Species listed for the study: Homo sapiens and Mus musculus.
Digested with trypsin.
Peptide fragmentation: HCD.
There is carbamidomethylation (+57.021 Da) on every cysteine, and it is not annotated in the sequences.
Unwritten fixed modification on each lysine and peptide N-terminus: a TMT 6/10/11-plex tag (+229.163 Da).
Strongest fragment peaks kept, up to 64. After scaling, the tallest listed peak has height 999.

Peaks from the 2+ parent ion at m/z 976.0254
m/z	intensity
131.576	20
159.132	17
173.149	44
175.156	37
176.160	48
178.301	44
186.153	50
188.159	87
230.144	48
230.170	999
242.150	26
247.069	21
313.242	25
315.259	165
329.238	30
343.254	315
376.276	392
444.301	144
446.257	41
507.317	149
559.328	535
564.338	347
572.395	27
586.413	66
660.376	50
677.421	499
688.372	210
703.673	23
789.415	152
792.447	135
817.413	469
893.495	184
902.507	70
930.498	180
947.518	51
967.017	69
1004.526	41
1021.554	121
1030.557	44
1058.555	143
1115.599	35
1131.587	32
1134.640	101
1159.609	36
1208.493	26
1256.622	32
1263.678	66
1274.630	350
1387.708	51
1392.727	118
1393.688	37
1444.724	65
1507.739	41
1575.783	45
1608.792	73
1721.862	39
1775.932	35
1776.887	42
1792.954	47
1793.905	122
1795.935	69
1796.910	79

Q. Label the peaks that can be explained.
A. 230.170 = whole tag | 559.328 = b3 | 677.421 = y4 | 817.413 = b5 | 376.276 = y1 | 1274.630 = b9 | 564.338 = y3 | 343.254 = b1 | 688.372 = b4 | 893.495 = y6 | 930.498 = b6 | 315.259 = a1 | 789.415 = a5 | 507.317 = y2 | 444.301 = b2 | 1058.555 = b7 | 792.447 = y5 | 1021.554 = y7 | 1392.727 = y10 | 1134.640 = y8 | 1608.792 = y12 | 902.507 = a6 | 967.017 = p-18^2 | 1263.678 = y9 | 1444.724 = b11 | 1387.708 = b10 | 660.376 = a4 | 1575.783 = b12 | 1030.557 = a7 | 1004.526 = y7-17 | 1507.739 = y11 | 1159.609 = b8 | 1256.622 = b9-18 | 242.150 = int. LQ

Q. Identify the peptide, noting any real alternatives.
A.
1) LTDEELQTDLGMK (confident)

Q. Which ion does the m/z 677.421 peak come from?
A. At m/z 677.421: y4, corresponding to the last 4 residues (LGMK), charge 1+.

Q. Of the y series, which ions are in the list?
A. y1, y2, y3, y4, y5, y6, y7, y8, y9, y10, y11 and y12.

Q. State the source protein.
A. NAD(+) hydrolase SARM1 (Sarm1, Q6PDS3, Mus musculus), residues 446 to 458.